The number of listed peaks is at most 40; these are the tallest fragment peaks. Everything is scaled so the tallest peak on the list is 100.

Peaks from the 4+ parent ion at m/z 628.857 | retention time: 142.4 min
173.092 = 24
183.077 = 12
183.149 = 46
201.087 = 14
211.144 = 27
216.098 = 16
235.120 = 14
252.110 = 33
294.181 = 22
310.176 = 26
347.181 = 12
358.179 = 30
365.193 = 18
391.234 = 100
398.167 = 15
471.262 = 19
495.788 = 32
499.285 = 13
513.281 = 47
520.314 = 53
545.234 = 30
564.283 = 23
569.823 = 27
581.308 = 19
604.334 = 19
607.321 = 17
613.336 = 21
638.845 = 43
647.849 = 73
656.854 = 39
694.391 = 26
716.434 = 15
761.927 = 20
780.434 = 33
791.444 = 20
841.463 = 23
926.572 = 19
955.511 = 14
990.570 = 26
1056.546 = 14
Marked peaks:
* 647.85 = b12-H2O²⁺
* 520.31 = y4
* 513.28 = b9²⁺
* 183.15 = int(PL-CO)
* 656.85 = b12²⁺
* 780.43 = y6
* 252.11 = b2
* 495.79 = y8²⁺
* 358.18 = int(PIM(+15.99))
* 211.14 = int(PL)
* 569.82 = b10²⁺
* 990.57 = y8
* 310.18 = y2
* 613.34 = b11²⁺
* 791.44 = b7
* 761.93 = b14²⁺
* 471.26 = int(LPIM(+15.99))
* 604.33 = b11-H2O²⁺
* 926.57 = y8-CH4SO
* 365.19 = b3
* 607.32 = b5
* 716.43 = y6-CH4SO
* 235.12 = int(PH)
* 347.18 = b3-H2O
Proposed sequence: HNLLEIAPHLSSPLPIM(+15.99)LPIYK
ID confidence: near certain
Theoretical neutral mass: 2511.3923 Da | Intensity explained: 63% | Cleavages seen: 12 of 21 | From protein: Probable glycerol-3-phosphate dehydrogenase, mitochondrial (gpdh-3, P90795) | Position in protein: 150-171 | Protein's organism: Caenorhabditis elegans | Stretches of unproven order: H1-N2, L4-E5, I6-A7, P8-H9, P13-L14, P15-I16, M17-L18, P19-I20, Y21-K22

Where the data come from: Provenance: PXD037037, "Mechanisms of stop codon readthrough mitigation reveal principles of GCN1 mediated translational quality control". The study covers Caenorhabditis elegans and Homo sapiens. Digestion: trypsin. Instrument used: Q Exactive HF. Fragmentation used: HCD.